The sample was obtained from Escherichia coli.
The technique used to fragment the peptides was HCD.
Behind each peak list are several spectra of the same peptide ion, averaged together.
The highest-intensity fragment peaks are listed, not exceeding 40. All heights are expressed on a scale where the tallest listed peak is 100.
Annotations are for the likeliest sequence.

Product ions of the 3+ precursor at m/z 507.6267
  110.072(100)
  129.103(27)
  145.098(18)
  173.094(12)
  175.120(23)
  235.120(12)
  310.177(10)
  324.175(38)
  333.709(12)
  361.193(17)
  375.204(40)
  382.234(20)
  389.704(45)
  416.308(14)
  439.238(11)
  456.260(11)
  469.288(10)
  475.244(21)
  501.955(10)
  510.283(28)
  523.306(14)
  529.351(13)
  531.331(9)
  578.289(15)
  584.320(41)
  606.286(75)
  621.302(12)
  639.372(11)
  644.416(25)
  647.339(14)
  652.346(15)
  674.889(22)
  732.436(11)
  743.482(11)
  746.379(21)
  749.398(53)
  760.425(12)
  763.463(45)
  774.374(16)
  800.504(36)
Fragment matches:
mz,ion
175.120,y1
531.331,y4
644.416,y5
743.482,y6
800.504,y7
469.288,y8^2+
456.260,b4
584.320,b5
361.193,b6^2+
389.704,b7^2+
439.238,b8^2+
501.955,p-NH3^3+
110.072,Imm-H
Top hit: REGLQHGVLDKLR - 99%
Share of listed intensity explained: 37%
Taxon: Escherichia coli